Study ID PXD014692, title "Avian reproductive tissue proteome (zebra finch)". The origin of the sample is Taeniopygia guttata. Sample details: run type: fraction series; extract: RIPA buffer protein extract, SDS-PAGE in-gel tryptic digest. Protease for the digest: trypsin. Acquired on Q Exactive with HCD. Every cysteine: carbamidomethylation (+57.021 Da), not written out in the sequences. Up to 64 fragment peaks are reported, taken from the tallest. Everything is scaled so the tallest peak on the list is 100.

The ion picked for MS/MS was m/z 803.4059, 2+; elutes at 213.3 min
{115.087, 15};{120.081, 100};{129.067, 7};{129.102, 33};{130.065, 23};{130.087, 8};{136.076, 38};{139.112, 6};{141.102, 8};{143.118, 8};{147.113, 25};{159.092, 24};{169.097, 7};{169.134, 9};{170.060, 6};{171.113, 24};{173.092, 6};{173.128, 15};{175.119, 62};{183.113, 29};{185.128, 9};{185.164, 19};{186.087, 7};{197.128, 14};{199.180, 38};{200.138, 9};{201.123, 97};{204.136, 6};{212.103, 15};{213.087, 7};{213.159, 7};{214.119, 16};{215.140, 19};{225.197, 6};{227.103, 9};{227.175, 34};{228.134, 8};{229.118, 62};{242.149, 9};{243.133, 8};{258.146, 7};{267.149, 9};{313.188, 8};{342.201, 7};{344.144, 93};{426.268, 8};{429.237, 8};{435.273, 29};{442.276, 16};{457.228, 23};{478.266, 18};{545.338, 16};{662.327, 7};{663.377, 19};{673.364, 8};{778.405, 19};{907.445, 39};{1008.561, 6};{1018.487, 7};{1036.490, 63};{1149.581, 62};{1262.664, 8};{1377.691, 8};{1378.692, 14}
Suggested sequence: N[Deamidated]LDLLEEDLDFLR [0.98]
Mods: deamidation on N1
Formula: C71H112N16O26
Calculated monoisotopic mass: 1604.7934 Da
Source protein: Prefoldin subunit 3 (VBP1, H0Z0Q2)
Location: 150-162
Protein's organism: Taeniopygia guttata
Assignments: 175.119 is y(1) | 435.273 is y(3) | 663.377 is y(5) | 778.405 is y(6) | 907.445 is y(7) | 1036.490 is y(8) | 1149.581 is y(9) | 1262.664 is y(10) | 1377.691 is y(11) | 229.118 is b(2) | 344.144 is b(3) | 457.228 is b(4) | 1018.487 is y(8)-H2O | 201.123 is a(2) | 429.237 is a(4) | 199.180 is internal-LL-CO | 215.140 is internal-LE-CO | 227.175 is internal-LL | 243.133 is internal-LE | 342.201 is internal-LDL | 120.081 is imm F